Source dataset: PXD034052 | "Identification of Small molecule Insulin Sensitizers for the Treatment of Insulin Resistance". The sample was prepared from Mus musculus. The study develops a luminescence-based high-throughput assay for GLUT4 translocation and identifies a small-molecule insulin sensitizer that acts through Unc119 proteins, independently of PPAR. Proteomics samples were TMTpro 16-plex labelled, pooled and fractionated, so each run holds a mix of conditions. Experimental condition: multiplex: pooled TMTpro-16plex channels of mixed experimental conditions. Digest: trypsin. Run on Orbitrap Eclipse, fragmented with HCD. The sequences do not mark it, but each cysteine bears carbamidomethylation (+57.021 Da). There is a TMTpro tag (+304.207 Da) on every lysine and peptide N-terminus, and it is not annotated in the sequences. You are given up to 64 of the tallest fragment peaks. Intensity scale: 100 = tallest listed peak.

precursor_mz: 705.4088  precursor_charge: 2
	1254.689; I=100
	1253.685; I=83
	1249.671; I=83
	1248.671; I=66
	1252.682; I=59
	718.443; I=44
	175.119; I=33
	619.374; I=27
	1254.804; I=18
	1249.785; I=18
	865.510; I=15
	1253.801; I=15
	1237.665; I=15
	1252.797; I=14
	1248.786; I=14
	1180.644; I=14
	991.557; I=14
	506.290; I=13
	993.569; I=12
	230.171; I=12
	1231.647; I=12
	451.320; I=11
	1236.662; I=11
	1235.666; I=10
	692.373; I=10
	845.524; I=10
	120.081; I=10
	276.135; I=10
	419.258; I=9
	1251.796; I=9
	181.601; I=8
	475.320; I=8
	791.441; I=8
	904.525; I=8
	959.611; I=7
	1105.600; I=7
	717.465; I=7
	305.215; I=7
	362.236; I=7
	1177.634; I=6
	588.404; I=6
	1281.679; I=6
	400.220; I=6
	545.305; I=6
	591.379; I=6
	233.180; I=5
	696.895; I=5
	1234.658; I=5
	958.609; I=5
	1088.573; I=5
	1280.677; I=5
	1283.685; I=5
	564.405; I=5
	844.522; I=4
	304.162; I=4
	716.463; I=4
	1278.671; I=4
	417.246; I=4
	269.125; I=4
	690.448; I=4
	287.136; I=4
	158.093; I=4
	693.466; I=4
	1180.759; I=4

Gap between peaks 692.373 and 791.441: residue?
Gap: 99.068 | Match: valine (V) | Residue mass: 99.068

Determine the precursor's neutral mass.
The calculation (m/z − 1.00728) × 2 returns 1408.803 Da.

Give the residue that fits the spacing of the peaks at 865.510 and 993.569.
Measured gap 128.059 versus residue mass 128.059: a match to glutamine (Q).

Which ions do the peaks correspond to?
y(1) +R = 175.119; y(2) +E = 304.162; y(3) +L = 417.246; y(4) +Q = 545.305; y(5) +F = 692.373; y(6) +V = 791.441; y(7) +L = 904.525; y(8) +S = 991.557; b(1) +N = 419.258; b(2) +S = 506.290; b(3) +L = 619.374; b(4) +V = 718.443; b(5) +F = 865.510; b(6) +Q = 993.569; y(1)-NH3 = 158.093; y(2)-NH3 = 287.136; y(3)-NH3 = 400.220; a(3) = 591.379; a(4) = 690.448; p-NH3²⁺ = 696.895; imm(F) = 120.081; tag ion = 305.215

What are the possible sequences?
NSLVFQLER
Match probability: 99%

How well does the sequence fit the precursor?
Compared with the calculated m/z (705.4072), the error amounts to +2.2 ppm.

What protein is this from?
Golgin subfamily A member 5 (Golga5, Q9QYE6), residues 611 to 619.